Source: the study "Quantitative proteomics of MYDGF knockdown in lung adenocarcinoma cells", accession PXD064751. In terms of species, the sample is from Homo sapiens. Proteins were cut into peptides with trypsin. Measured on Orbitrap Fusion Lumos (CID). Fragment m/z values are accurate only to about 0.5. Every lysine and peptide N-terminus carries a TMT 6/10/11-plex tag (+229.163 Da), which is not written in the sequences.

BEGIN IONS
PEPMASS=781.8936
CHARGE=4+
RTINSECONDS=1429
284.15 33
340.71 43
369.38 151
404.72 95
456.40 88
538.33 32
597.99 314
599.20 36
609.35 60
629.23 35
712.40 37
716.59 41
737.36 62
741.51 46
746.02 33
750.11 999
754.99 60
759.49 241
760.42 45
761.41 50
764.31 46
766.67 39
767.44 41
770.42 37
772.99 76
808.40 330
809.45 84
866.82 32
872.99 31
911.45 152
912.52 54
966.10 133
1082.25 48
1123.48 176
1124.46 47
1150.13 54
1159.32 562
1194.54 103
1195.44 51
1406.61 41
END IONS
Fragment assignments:
mz,ion
629.23,y7
911.45,y10
456.40,y10++
1194.54,y13
597.99,y13++
1082.25,y23++
1159.32,y25++
538.33,b4
609.35,b5
737.36,b7
369.38,b7++
808.40,b8
404.72,b8++
872.99,b18++
966.10,b20++
1150.13,y25-H2O++
809.45,b8 isotope
912.52,y10 isotope
1195.44,y13 isotope
Candidate peptides:
1. GPPGAAGAPGPQGFQGPAGEPGEPGQTGPAGAR (very likely)
Modifications: only the fixed ones | Theoretical neutral mass: 3123.5325 Da | Error: +4.1 ppm | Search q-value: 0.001 | Protein: Collagen alpha-2(I) chain (COL1A2, P08123) | Residues: 100-132 | Protein's organism: Homo sapiens | Measured neutral mass: 3123.545 Da | Residues the ladder does not order: G1-G4, A6-G7, P9-G10, P11-A18, G19-E20, P21-E23, P24-Q26, T27-R33